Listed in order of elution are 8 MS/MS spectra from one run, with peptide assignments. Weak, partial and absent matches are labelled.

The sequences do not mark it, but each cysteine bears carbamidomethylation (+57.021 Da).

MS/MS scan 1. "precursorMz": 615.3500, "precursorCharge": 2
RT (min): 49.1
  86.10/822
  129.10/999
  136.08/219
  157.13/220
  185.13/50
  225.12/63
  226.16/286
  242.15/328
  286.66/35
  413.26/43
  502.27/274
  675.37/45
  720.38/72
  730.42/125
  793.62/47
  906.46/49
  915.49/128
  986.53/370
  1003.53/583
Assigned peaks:
720.38 y7
906.46 y9
1003.53 y10
502.27 y10++
226.16 b2
86.10 immonium L/I
What it could be:
1. PKPSVGINGFGR picked at isotope +1 (prob. 80%)

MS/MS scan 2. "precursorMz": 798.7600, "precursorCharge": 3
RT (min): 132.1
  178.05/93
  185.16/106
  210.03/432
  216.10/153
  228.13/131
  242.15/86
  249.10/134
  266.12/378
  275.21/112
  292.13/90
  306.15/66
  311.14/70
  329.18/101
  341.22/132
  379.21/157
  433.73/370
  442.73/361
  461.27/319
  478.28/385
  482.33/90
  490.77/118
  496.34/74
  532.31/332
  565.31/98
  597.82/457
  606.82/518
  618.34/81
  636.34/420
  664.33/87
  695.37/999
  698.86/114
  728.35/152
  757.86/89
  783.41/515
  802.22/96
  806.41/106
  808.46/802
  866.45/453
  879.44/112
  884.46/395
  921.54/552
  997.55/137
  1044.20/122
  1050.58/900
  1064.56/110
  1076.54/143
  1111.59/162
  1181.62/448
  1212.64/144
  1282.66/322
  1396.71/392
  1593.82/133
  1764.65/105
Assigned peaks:
275.21 y2
461.27 y4
532.31 y5
695.37 y6
808.46 y7
921.54 y8
1050.58 y9
1181.62 y10
1282.66 y11
1396.71 y12
698.86 y12++
1064.56 y19++
266.12 b2
379.21 b3
478.28 b4
565.31 b5
636.34 b6
783.41 b7
884.46 b8
442.73 b8++
997.55 b9
1111.59 b10
1212.64 b11
606.82 b11++
1593.82 y14-NH3
249.10 b2-NH3
618.34 b6-H2O
866.45 b8-H2O
433.73 b8-H2O++
490.77 b9-NH3++
597.82 b11-H2O++
728.35 b13-NH3++
216.10 internal-NT
228.13 internal-LN
242.15 internal-QL
292.13 internal-YAG
306.15 internal-SAF
329.18 internal-TLN
341.22 internal-QLV
What it could be:
1. HQLVSAFTLNTMELIYAGEKK picked at isotope +1 (prob. 99%)
Monoisotopic mass: 2392.2461 Da | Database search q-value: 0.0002

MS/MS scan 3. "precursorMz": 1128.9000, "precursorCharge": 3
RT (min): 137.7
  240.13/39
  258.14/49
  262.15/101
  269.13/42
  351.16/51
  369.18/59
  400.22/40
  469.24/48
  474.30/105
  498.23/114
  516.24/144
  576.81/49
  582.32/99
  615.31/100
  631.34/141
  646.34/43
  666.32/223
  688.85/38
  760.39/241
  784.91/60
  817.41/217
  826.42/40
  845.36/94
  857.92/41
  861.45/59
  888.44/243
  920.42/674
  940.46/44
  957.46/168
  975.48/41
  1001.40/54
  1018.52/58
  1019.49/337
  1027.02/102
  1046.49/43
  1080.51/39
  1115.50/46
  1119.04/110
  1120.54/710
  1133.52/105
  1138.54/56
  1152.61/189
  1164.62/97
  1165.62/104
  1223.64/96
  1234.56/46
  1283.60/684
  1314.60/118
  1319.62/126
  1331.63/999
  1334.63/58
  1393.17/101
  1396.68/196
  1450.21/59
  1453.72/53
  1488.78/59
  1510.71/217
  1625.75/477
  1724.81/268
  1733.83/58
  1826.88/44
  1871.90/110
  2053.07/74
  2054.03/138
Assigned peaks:
631.34 y6
817.41 y8
888.44 y9
1019.49 y10
1133.52 y11
1234.56 y12
1331.63 y13
666.32 y13++
1733.83 y17
1319.62 y24++
1393.17 y25++
258.14 b3
1164.62 b10
1488.78 b13
826.42 b14++
2054.03 b18
1115.50 y11-H2O
1314.60 y13-NH3
240.13 b3-H2O
469.24 b5-H2O
582.32 b6-H2O
861.45 b15-NH3++
1018.52 b18-H2O++
400.22 internal-IGTQ
1165.62 b10 M+1
What it could be:
1. SIGTQLFFNRPNIYSSN[Deamidated]LPTNMAADNADLAK (prob. 65%)
2. SIGTQLFFNRPN[Deamidated]IYSSNLPTNMAADNADLAK (prob. 15%)

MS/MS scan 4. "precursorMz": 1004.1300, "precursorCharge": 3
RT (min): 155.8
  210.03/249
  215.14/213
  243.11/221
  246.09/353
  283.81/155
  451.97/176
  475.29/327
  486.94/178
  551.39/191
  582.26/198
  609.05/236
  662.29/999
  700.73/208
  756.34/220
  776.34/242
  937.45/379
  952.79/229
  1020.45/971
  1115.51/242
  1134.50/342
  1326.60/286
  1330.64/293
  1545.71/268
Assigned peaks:
662.29 y5
776.34 y6
1020.45 y8
1134.50 y9
1330.64 b13
What it could be:
1. SGQISSDELQTALSNGTWNPFNPETCR picked at isotope +1 (prob. 40%)
2. SGQISSDELQTALSN[Deamidated]GTWNPFNPETCR (prob. 15%)

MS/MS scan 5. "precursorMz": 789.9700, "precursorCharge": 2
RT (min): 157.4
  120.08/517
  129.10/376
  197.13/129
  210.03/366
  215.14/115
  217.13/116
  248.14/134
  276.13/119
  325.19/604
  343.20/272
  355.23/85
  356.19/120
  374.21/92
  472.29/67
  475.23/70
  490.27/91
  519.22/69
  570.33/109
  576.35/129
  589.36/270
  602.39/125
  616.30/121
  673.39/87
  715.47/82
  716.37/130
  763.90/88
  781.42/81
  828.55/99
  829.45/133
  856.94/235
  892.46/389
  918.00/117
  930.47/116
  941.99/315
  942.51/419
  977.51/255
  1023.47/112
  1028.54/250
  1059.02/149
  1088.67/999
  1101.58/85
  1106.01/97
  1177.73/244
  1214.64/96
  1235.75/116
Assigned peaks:
602.39 y5
715.47 y6
828.55 y7
1088.67 y9
1235.75 y10
215.14 b2
343.20 b3
490.27 b4
129.10 y1-H2O
197.13 b2-H2O
325.19 b3-H2O
355.23 internal-IQL
374.21 internal-PYL
120.08 immonium F
What it could be:
1. ITQFPYLLTIQLK picked at isotope +1 (prob. 99%)
Monoisotopic mass: 1576.9229 Da | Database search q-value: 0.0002

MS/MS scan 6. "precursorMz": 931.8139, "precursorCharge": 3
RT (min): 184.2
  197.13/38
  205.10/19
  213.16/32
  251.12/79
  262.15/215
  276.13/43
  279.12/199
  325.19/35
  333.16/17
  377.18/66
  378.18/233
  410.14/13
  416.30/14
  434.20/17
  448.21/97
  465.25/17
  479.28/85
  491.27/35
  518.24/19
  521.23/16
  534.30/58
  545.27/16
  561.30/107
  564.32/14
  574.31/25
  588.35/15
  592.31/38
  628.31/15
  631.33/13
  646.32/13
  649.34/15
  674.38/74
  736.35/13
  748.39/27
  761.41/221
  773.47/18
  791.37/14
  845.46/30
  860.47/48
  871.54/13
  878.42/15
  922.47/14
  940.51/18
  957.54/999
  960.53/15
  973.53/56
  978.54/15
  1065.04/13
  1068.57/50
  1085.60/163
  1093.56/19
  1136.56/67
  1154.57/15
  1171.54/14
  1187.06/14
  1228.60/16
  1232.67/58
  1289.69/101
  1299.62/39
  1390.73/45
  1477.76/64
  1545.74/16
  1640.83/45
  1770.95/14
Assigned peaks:
262.15 y2
377.18 y3
448.21 y4
561.30 y5
674.38 y6
761.41 y7
957.54 y9
479.28 y9++
1085.60 y10
1232.67 y11
1289.69 y12
1390.73 y13
1477.76 y14
1640.83 y15
279.12 b2
378.18 b3
491.27 b4
592.31 b5
649.34 b6
940.51 y9-NH3
1068.57 y10-NH3
534.30 y10-H2O++
574.31 b5-H2O
631.33 b6-H2O
251.12 a2
197.13 internal-PV
205.10 internal-GF
213.16 internal-VI
276.13 internal-FQ
325.19 internal-QPV
333.16 internal-GFQ
434.20 internal-TGFQ
What it could be:
1. MFVITGP[Oxidation]VGAYYSTGFQPVSLLADSR picked at isotope +1 (prob. 99%)
Monoisotopic mass: 2791.3891 Da

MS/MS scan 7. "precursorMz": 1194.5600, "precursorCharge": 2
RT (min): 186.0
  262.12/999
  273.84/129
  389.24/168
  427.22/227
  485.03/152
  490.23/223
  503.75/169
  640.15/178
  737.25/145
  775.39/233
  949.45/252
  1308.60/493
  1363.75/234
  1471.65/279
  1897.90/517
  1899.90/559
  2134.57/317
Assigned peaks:
389.24 y3
775.39 y6
1308.60 y11
1471.65 y12
1897.90 y16
949.45 y16++
262.12 b2
490.23 b4
427.22 internal-PSLE
What it could be:
1. FNLDPSLEYSDSMIWEALEK picked at isotope +1 (prob. 90%)
Monoisotopic mass: 2386.1039 Da | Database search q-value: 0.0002

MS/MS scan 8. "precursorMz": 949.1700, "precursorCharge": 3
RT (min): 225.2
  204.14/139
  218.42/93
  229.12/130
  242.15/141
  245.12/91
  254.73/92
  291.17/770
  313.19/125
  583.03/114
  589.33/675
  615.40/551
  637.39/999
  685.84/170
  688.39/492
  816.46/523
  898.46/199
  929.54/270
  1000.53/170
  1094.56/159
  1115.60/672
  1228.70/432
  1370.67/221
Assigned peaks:
204.14 y2
291.17 y3
589.33 y6
688.39 y7
816.46 y8
929.54 y9
1115.60 y11
1228.70 y12
242.15 b2
898.46 b8
1370.67 b12
1094.56 b10-H2O
229.12 internal-LD
313.19 internal-AIQ
What it could be:
1. QLDILADETLEEFVIDAIQVNAISGK picked at isotope +1 (prob. 90%)
Monoisotopic mass: 2843.4804 Da | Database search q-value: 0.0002

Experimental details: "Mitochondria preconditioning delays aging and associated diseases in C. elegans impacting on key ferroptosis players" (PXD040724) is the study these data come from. The analysed material came from Caenorhabditis elegans. About 4000 worms per sample lysed with a TissueLyser II, in-solution tryptic digestion, micro-SPE clean-up, LC-MS/MS on a Q Exactive. The digestion used trypsin. Which instrument? Q Exactive.